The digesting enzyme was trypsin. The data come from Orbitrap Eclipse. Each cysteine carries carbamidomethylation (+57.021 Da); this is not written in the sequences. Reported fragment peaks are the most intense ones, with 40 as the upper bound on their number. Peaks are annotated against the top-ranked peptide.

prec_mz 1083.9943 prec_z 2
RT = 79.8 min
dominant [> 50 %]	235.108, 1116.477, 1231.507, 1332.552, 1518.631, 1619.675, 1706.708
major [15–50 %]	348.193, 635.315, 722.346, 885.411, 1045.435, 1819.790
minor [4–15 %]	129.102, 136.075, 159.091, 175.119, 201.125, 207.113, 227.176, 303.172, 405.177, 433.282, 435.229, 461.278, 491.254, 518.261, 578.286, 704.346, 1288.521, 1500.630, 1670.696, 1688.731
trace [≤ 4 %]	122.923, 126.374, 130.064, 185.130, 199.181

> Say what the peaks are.
imm. Y (136.075); imm. W (159.091); y1 (175.119); int AI (185.130); int IL-CO (199.181); int LS (201.125); a2 (207.113); int IL (227.176); b2 (235.108); b3 (348.193); a4 (433.282); b4 (461.278); y5 (491.254); y6 (578.286); y7 (635.315); y8 (722.346); y9 (885.411); y10 (1045.435); y11 (1116.477); y12 (1231.507); y13 (1332.552); y14-H2O (1500.630); y14 (1518.631); y15 (1619.675); y16 (1706.708); y17 (1819.790)

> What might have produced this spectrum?
YAILSTWTDACYSGSGTASR (0.99)

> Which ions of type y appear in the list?
y1, y5, y6, y7, y8, y9, y10, y11, y12, y13, y14, y15, y16 and y17.

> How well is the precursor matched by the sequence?
The expected m/z is 1083.9917, making the error +2.4 ppm.

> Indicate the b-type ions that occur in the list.
b2, b3 and b4.

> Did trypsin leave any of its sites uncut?
No, none.